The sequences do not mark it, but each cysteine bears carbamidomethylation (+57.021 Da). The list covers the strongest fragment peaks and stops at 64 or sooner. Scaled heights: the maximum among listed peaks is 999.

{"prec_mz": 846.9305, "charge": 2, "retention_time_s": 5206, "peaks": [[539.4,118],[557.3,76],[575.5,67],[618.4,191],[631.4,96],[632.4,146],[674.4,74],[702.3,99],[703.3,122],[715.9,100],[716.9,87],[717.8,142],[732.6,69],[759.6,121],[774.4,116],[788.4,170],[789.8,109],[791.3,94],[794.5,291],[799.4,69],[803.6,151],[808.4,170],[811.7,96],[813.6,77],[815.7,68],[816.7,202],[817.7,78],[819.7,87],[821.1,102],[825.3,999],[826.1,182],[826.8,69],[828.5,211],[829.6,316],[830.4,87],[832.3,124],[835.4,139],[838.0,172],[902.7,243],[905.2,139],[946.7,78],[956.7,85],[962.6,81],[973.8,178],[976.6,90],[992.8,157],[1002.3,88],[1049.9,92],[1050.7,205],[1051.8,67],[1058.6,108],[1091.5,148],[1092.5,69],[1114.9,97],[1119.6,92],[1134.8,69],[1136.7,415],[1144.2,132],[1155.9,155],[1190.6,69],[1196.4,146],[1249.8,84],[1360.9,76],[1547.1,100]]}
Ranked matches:
* DNLTLYANAVNK[Carbamyl]ADK	0.80
* DNLTLYANAVNKADK[Carbamyl]	0.05
The peaks do not settle the modification site.
Neutral mass: 1691.846 Da
Interpreted peaks, assuming the first:
mz,ion
539.4,b5-H2O
557.3,b5
618.4,y5
702.3,b6-H2O
703.3,b6-NH3
732.6,y13++
788.4,y7
789.8,y14++
791.3,b7
838.0,prec-H2O++
902.7,y8
973.8,y9
976.6,b9
1058.6,b10-NH3
1119.6,y10-NH3
1136.7,y10
1249.8,y11
1360.9,b12

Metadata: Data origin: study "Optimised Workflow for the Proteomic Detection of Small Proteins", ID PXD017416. This sample is of Bacillus subtilis subsp. subtilis str. 168 origin. The sample: strain: 168 trp+; material: cells; extract: Lys-C digest; method: LTQ Orbitrap Elite, CID. The experiment used CID for fragmentation. Fragment m/z values are accurate only to about 0.5.